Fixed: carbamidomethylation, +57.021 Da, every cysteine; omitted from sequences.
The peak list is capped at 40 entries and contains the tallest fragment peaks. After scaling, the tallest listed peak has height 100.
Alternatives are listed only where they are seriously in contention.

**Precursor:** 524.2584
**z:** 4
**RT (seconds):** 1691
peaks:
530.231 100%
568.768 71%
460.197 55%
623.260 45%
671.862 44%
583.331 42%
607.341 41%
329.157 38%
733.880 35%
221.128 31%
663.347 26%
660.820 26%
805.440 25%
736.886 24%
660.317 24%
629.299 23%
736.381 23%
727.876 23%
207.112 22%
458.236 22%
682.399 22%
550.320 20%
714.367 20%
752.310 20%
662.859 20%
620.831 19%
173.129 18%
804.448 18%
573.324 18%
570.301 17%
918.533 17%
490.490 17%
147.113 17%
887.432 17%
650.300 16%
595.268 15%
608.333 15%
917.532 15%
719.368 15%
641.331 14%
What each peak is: 147.113 -> y(1)+ +K, 550.320 -> y(9)++, 607.341 -> y(10)++ +N, 671.862 -> y(11)++ +E, 736.381 -> y(12)++ +E, 641.331 -> y(15)+++ +RMY, 329.157 -> b(2)+ +[Carbamyl]-ER, 460.197 -> b(3)+ +M, 623.260 -> b(4)+ +Y, 752.310 -> b(5)+ +E, 662.859 -> y(11)-H2O++, 663.347 -> y(11)-NH3++, 727.876 -> y(12)-NH3++, 595.268 -> a(4)+, 736.886 -> y(12)++ isotope
Candidate peptides: {"[Carbamyl]-ERMYEENSQPRRNLTK": "firm"}
Mods: carbamylation on the N-terminus; Formula: C85H140N30O30S; Calculated monoisotopic mass: 2093.0072 Da; Explained intensity: 39%; Protein match: E3 ubiquitin-protein ligase CBL (CBL, P22681); Protein positions: 138-153; Taxon: Homo sapiens; Precursor neutral mass: 2093.004 Da

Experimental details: The sample originates from Homo sapiens. Sample conditions: strain: U2OS; treatment: hydroxyurea; time: 24 h; extract: His10-SUMO-2 conjugate purification (denaturing). The sample was digested using trypsin. Fragmentation technique: HCD.